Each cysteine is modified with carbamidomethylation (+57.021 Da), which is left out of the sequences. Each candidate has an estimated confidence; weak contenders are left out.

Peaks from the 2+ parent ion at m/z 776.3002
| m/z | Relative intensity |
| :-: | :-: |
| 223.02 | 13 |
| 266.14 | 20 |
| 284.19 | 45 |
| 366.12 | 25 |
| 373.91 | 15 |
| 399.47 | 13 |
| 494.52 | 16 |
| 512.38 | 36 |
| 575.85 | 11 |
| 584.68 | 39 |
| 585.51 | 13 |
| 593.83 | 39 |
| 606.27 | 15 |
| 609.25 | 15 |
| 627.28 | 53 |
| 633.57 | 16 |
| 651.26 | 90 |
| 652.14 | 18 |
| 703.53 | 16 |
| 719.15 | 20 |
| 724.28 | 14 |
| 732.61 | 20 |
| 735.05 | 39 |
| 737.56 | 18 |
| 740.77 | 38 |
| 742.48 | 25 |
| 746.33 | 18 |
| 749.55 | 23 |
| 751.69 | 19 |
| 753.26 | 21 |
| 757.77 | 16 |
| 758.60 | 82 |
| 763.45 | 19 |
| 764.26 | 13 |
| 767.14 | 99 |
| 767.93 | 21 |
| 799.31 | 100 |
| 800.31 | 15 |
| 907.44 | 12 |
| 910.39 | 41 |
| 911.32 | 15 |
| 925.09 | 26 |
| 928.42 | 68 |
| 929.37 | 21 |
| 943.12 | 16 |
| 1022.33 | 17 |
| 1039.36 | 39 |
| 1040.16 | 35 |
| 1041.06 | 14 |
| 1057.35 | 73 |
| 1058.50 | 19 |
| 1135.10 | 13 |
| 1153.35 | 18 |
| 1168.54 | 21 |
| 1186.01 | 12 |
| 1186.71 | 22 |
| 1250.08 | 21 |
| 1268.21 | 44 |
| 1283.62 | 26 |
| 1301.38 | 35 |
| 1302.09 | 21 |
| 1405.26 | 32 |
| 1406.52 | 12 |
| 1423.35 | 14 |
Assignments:
284.19  y2
512.38  y4
627.28  y5
742.48  y6
799.31  y7
928.42  y8
1057.35  y9
593.83  y10++
1301.38  y11
651.26  y11++
366.12  b3
753.26  b6
925.09  b8
1153.35  b10
1268.21  b11
1405.26  b12
266.14  y2-H2O
609.25  y5-H2O
1168.54  y10-H2O
606.27  b5-H2O
1022.33  b9-H2O
223.02  a2
767.14  parent-H2O++
800.31  y7 iso1
929.37  y8 iso1
1058.50  y9 iso1
Peptide: SYDEEEGDDIDHK
P(correct): 99%
Calculated mass: 1550.6009 Da; Cleavages seen: 11 of 12; Neutral mass: 1550.586 Da; Stretches of unproven order: S1-Y2

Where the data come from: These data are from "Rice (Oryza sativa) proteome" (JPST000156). The sample was taken from Oryza sativa. Experimental condition: material: undifferentiated cultured cells; extract: tryptic digest; fraction: IEF fraction 1. The protease here was trypsin. The instrument in this experiment was LTQ Orbitrap. The fragment scans are low resolution (about ±0.5 m/z).